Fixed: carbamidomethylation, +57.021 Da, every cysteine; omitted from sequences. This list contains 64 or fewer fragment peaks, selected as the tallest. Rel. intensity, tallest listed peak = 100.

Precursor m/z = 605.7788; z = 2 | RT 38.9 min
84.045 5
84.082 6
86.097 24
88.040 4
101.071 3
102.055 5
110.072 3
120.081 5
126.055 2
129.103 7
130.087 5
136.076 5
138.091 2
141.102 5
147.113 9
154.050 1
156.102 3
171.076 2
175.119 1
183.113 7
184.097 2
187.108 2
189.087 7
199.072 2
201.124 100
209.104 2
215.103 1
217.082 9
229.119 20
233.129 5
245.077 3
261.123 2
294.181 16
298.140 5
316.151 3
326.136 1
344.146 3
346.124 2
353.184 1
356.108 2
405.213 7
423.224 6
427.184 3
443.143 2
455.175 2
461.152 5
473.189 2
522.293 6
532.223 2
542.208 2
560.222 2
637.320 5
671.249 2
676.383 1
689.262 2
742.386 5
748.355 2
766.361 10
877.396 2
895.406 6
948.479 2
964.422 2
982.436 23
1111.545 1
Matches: {"DLSEEDVEFK": "99%"}
Modifications: none
Molecular formula: C52H79N11O22
Mass error: +2.4 ppm
Measured neutral mass: 1209.543 Da
Order not fixed by the main ion series: D1-L2
Peaks accounted for:
mz,ion
147.113,y1
294.181,y2
423.224,y3
522.293,y4
637.320,y5
766.361,y6
895.406,y7
982.436,y8
229.119,b2
316.151,b3
689.262,b6
129.103,y1-H2O
130.087,y1-NH3
405.213,y3-H2O
748.355,y6-H2O
877.396,y7-H2O
964.422,y8-H2O
298.140,b3-H2O
427.184,b4-H2O
671.249,b6-H2O
88.040,a1
201.124,a2
187.108,internal DV-CO
189.087,internal SE-CO
199.072,internal SE-H2O
215.103,internal DV
217.082,internal SE
245.077,internal ED
326.136,internal EDV-H2O
344.146,internal EDV
346.124,internal SEE
461.152,internal SEED
473.189,internal EEDV
84.045,immonium E-H2O
84.082,immonium K-NH3
86.097,immonium L/I
102.055,immonium E
120.081,immonium F

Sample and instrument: Cleaved with trypsin. Precursors were fragmented using HCD.